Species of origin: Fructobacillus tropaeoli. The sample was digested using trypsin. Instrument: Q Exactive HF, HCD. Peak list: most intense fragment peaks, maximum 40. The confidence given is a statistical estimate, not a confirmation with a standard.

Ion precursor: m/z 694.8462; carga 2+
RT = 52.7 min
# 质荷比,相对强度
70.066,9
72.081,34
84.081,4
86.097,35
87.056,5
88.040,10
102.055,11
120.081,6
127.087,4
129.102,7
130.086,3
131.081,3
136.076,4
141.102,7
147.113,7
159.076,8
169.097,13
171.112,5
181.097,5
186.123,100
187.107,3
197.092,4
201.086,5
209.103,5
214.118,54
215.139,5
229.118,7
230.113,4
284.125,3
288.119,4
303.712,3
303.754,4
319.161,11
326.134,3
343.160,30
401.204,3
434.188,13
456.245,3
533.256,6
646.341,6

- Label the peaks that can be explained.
  147.113 [y1 +K], 319.161 [y3 +GD], 434.188 [y4 +D], 533.256 [y5 +V], 646.341 [y6 +L], 214.118 [b2 +NV], 343.160 [b3 +E], 456.245 [b4 +I], 129.102 [y1-H2O], 130.086 [y1-NH3], 197.092 [b2-NH3], 326.134 [b3-NH3], 87.056 [a1], 186.123 [a2], 131.081 [internal AS-CO], 159.076 [internal AS], 229.118 [internal VE], 288.119 [internal ASE], 401.204 [internal EIAS], 72.081 [immonium V], 84.081 [immonium K-NH3], 86.097 [immonium L/I], 88.040 [immonium D], 102.055 [immonium E]

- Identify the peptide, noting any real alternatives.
  1) NVEIASELVDGDK [99%]

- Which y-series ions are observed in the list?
  y1, y3, y4, y5 and y6.